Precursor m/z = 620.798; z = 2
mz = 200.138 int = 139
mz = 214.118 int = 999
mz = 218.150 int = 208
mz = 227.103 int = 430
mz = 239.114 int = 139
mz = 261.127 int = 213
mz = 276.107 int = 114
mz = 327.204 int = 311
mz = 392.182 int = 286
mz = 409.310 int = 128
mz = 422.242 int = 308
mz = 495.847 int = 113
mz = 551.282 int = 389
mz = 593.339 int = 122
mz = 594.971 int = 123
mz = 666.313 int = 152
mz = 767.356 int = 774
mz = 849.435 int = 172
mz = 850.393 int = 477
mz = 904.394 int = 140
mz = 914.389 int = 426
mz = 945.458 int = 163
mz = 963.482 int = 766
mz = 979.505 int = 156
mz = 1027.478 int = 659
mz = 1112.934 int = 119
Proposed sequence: NVLM(ox)TDEGFAK (99%)
Molecular formula: C53H85N13O19S | Explained intensity: 73% | Protein: Protein translocase subunit SecA (secA, B1XL02) | Precursor neutral mass: 1239.581 Da
Fragment matches: 200.138 (y2-H2O), 214.118 (b2), 218.150 (y2), 261.127 (internal LM(ox)), 327.204 (b3), 422.242 (y4), 551.282 (y5), 666.313 (y6), 767.356 (y7), 850.393 (y8-CH4SO), 914.389 (y8), 963.482 (y9-CH4SO), 1027.478 (y9)

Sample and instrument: The study's record names Synechococcus sp. and Picosynechococcus sp. PCC 7002. Sample conditions: strain: PCC 7002; material: cells; medium: A+ medium, 37 °C, continuous light; treatment: biotin-phenol 2.5 mM 30 min then H2O2 10 mM 1 min (APEX2 labelling); extract: streptavidin enrichment of biotinylated proteins, on-bead trypsin digest. The enzyme used for digestion was trypsin. Spectra were acquired on Q Exactive HF-X. The software merged each recognised isotope cluster into one peak at charge 1.